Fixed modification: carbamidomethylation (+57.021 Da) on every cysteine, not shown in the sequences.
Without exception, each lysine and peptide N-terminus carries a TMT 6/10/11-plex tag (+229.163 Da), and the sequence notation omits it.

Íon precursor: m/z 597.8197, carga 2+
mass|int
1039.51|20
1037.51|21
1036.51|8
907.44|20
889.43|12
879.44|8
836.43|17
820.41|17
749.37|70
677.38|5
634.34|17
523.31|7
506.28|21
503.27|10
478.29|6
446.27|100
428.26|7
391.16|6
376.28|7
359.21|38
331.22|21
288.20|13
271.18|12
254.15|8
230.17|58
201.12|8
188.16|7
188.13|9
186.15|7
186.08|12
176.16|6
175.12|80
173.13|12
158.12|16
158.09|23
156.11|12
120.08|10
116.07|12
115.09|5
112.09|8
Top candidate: EFQDASLR
Match confidence: 0.99
Other contenders: none close
Modifications: only the fixed ones | Chemical formula: C49[13C]4H84N13[15N]O17 | Matched intensity: 77% | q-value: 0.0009 | Protein match: TBC1 domain family member 1 (Tbc1d1, Q60949) | Location: 243-250 | Residues whose order the peaks leave open: none
Peak identities: 175.12 y1, 288.20 y2, 446.27 y4, 836.43 y7, 359.21 b1, 506.28 b2, 634.34 b3, 749.37 b4, 820.41 b5, 907.44 b6, 158.09 y1-NH3, 271.18 y2-NH3, 428.26 y4-H2O, 889.43 b6-H2O, 331.22 a1, 478.29 a2, 879.44 a6, 173.13 SL-CO internal, 201.12 SL internal, 391.16 FQD internal, 112.09 R-NH3 immonium, 120.08 F immonium, 230.17 intact tag

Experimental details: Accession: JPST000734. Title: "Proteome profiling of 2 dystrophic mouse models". In terms of species, the sample is from Mus musculus. Conditions of this sample: strain: C57BL/6 background; material: tibialis anterior muscle; health: mixed: healthy and Duchenne muscular dystrophy models; time: 80 weeks of age; multiplexed genotypes: wild type, mdx, mdx52 (3 mice each); fraction: IEF fraction 28. Peptides were produced with trypsin as the protease. Setup: Q Exactive, HCD.